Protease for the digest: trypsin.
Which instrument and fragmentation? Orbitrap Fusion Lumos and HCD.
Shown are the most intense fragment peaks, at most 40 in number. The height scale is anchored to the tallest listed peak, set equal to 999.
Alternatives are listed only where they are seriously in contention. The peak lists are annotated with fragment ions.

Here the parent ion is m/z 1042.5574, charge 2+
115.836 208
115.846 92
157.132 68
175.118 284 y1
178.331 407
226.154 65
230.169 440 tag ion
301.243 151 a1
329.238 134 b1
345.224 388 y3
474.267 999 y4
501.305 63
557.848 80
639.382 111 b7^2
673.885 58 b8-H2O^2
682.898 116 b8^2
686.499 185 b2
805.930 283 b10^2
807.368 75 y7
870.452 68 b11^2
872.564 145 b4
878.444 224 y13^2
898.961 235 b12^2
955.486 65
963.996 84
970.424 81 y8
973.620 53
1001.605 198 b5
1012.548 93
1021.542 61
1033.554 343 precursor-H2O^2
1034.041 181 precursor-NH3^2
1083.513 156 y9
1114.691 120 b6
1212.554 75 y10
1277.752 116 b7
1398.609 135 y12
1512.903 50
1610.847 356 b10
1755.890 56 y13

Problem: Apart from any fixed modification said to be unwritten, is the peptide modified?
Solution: Yes, namely a TMT 6/10/11-plex tag on the N-terminus and a TMT 6/10/11-plex tag on K2.

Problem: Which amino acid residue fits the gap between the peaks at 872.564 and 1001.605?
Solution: Subtraction gives 129.041, which matches the residue mass of glutamate (E) (129.043).

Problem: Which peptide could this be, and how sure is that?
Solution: (tmt)-VK(tmt)GEEIYSMDEGIR (0.99)

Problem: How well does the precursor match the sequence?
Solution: The expected m/z is 1042.5585, making the error -1.1 ppm.

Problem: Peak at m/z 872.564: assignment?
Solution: m/z 872.564: b4, the first 4 residues (VKGE), charge 1+.